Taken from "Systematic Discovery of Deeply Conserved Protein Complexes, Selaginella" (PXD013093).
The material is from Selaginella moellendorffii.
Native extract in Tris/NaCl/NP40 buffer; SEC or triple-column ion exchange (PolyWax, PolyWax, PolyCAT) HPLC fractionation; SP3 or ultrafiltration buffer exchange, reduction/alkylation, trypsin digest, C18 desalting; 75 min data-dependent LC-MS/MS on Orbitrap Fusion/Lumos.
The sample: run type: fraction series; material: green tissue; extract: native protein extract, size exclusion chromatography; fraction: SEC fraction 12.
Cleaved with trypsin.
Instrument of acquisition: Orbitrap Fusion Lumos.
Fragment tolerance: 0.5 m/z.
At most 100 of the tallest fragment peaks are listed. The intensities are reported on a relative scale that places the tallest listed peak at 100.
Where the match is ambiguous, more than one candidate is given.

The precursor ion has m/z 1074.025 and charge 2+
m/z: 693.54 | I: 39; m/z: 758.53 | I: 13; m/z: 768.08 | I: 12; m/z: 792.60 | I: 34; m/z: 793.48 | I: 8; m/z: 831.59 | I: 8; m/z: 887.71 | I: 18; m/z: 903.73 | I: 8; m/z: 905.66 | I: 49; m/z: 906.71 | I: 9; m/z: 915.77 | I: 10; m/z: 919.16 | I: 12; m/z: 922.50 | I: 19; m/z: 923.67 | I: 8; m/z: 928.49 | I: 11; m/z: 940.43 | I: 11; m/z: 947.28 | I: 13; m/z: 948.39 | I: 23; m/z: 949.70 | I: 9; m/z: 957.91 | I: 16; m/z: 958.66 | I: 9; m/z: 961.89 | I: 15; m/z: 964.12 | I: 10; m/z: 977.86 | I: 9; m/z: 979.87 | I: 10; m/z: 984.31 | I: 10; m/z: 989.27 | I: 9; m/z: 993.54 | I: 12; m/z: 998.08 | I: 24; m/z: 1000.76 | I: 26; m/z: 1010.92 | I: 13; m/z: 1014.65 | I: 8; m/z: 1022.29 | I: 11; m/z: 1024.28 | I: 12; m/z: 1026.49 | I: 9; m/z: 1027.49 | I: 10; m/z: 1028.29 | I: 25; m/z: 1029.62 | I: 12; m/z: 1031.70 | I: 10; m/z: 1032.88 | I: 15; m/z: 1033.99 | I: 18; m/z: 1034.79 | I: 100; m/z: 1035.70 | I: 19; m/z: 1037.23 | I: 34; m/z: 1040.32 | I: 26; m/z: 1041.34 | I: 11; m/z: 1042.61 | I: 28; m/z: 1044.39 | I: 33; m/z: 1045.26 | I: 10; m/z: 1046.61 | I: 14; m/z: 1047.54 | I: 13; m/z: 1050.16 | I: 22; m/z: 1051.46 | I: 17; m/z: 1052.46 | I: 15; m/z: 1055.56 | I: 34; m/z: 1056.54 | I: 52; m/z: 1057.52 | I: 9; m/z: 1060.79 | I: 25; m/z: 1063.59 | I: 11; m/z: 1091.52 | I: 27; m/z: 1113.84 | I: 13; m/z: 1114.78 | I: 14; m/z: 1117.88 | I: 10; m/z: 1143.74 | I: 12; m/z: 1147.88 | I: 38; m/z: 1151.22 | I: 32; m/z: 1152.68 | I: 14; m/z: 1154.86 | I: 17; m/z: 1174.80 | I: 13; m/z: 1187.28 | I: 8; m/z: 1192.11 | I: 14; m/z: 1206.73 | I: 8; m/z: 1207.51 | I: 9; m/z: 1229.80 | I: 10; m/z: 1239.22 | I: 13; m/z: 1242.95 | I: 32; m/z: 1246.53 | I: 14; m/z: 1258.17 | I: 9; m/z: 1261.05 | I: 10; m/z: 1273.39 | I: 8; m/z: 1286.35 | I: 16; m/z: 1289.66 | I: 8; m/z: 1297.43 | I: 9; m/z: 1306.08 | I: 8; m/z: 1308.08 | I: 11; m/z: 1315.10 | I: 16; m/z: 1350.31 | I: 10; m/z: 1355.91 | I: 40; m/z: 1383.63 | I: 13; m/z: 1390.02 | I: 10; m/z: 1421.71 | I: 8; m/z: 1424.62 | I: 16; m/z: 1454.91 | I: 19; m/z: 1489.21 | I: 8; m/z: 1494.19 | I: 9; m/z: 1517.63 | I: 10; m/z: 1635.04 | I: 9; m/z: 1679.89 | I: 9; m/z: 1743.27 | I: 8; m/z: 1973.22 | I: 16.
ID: VDAVEDEELLELVEM[Oxidation]ELR - 0.99
Modifications: oxidation on M15 | Elemental formula: C91H151N21O36S | Theoretical neutral mass: 2146.0351 Da | Organism: Selaginella moellendorffii | Precursor neutral mass: 2146.035 Da
Explained peaks: y5 (693.54) | y6 +V (792.60) | y7 +L (905.66) | y8 +E (1034.79) | y9 +L (1147.88) | y10 +L (1261.05) | y11 +E (1390.02) | b7 (758.53) | b9 +EL (1000.76) | b10 +L (1113.84) | b11 +E (1242.95) | b12 +L (1355.91) | b13 +V (1454.91) | b17 (1973.22) | y7-H2O or b8 (887.71) | y6 isotope (793.48) | y7 isotope (906.71) | y8 isotope (1035.70)